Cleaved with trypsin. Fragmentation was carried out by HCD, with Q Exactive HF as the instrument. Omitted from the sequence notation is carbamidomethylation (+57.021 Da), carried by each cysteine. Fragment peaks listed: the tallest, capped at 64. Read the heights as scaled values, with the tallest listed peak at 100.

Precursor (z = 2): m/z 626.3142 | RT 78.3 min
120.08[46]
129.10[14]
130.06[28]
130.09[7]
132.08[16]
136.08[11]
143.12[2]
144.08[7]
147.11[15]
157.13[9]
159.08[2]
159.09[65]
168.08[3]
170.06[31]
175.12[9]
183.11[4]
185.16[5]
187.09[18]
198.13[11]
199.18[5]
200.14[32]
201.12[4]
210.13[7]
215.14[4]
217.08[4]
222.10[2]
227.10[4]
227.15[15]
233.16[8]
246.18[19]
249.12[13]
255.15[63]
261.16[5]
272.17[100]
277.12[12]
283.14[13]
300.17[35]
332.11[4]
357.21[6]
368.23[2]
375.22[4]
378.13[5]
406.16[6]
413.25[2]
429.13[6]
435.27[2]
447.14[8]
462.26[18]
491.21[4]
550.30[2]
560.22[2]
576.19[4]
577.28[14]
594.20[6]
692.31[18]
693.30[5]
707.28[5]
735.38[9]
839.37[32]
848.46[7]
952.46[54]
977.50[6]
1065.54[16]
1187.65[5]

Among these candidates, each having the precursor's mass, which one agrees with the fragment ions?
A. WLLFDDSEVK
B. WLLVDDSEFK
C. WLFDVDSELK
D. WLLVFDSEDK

WLLFDDSEVK, listed as A. Matched b and y ions per candidate: 11 for A, 6 for B, 4 for C and 6 for D.

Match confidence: 0.99
Assignments:
| m/z | ion |
|---|---|
| 120.08 | imm. F |
| 129.10 | y1-H2O |
| 130.09 | y1-NH3 |
| 147.11 | y1 |
| 159.09 | imm. W |
| 217.08 | SE internal |
| 233.16 | LF-CO internal |
| 246.18 | y2 |
| 261.16 | LF internal |
| 272.17 | a2 |
| 300.17 | b2 |
| 332.11 | DSE internal |
| 357.21 | y3-H2O |
| 375.22 | y3 |
| 378.13 | FDD internal |
| 413.25 | b3 |
| 447.14 | DDSE internal |
| 462.26 | y4 |
| 491.21 | LFDD internal |
| 577.28 | y5 |
| 692.31 | y6 |
| 839.37 | y7 |
| 952.46 | y8 |
| 1065.54 | y9 |